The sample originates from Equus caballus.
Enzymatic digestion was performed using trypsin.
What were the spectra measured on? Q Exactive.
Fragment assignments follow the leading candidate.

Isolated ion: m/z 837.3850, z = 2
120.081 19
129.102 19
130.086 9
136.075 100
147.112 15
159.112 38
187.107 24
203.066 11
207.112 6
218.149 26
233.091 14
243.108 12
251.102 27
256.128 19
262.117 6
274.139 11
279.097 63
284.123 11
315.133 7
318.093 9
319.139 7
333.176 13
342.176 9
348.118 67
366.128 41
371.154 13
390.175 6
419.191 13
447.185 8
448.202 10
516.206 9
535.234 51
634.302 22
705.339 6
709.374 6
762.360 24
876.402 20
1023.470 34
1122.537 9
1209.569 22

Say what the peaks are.
120.081 is F immonium; 129.102 is y1-H2O; 130.086 is y1-NH3; 136.075 is Y immonium; 147.112 is y1; 159.112 is SV-CO internal; 187.107 is SV internal; 203.066 is DS internal; 218.149 is y2; 243.108 is NGA internal; 251.102 is a2; 256.128 is SVS-H2O internal; 262.117 is FN internal; 274.139 is SVS internal; 279.097 is b2; 318.093 is SDD internal; 319.139 is FNG internal; 333.176 is y3; 342.176 is NGAV internal; 348.118 is b3-H2O; 366.128 is b3; 390.175 is FNGA internal; 447.185 is b4-H2O; 448.202 is y4; 535.234 is y5; 634.302 is y6; 705.339 is y7; 762.360 is y8; 876.402 is y9; 1023.470 is y10; 1122.537 is y11; 1209.569 is y12

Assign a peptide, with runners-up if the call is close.
YDSVSVFNGAVSDDAK, probability 0.99

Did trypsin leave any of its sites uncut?
None were missed.

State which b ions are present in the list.
b2 and b3.

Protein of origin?
Procollagen C-endopeptidase enhancer (PCOLCE, F6WZ69), residues 251 to 266.